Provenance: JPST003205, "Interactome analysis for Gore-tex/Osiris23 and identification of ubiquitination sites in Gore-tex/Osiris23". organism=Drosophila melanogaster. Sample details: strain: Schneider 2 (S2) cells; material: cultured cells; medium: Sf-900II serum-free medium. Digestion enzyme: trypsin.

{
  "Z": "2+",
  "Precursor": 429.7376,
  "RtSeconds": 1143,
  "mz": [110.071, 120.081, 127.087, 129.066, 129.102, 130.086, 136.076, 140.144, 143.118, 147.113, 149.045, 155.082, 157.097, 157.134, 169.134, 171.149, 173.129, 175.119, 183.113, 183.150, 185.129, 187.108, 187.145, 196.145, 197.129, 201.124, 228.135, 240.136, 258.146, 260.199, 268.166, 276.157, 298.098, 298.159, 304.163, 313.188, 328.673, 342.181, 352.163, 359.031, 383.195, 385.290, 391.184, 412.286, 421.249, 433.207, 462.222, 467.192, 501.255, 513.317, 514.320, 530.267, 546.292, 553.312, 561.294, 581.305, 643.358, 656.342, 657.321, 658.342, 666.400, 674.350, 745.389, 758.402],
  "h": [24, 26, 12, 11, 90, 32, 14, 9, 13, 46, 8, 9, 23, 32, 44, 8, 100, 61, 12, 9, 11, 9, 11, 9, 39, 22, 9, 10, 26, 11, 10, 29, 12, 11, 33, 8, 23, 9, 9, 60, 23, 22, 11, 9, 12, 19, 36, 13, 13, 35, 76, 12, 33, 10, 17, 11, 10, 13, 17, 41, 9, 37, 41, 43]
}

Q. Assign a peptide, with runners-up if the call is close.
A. LAQIEER
Probability: 99%

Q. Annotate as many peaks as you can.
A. y1 at 175.119, y2 at 304.163, y3 at 433.207, y4 at 546.292, y5 at 674.350, y6 at 745.389, b2 at 185.129, b3 at 313.188, y5-H2O at 656.342, y5-NH3 at 657.321, y5-H2O++ at 328.673, a2 at 157.134